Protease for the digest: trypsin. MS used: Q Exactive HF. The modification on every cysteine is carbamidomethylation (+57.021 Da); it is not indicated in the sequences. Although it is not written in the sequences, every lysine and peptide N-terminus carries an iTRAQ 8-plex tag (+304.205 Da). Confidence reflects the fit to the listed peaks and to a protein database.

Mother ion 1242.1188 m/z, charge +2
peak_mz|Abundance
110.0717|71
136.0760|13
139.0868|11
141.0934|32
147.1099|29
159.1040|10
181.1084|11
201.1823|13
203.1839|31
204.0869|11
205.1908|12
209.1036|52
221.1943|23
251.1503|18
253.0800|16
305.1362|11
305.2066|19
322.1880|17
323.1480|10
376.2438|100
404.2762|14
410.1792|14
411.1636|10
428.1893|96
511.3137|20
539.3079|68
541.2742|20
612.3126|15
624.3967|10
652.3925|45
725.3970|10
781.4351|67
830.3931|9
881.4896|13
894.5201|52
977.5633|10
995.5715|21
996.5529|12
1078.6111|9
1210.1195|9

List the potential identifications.
AYIEITTM[+15.9949]EDDGVLAIHANS 99%

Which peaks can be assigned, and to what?
110.0717 Imm-H
136.0760 Imm-Y
181.1084 int HA-CO
209.1036 int HA
251.1503 int IH
322.1880 int AIH
323.1480 int HAN
376.2438 b(1)+
410.1792 y(4)-H2O+
411.1636 y(4)-NH3+
428.1893 y(4)+
511.3137 a(2)+
539.3079 b(2)+
541.2742 y(5)+
612.3126 y(6)+
624.3967 a(3)+
652.3925 b(3)+
725.3970 y(7)+
781.4351 b(4)+
881.4896 y(9)+
894.5201 b(5)+
977.5633 b(6)-H2O+
995.5715 b(6)+
1078.6111 b(7)-H2O+
1210.1195 precursor-CH4SO++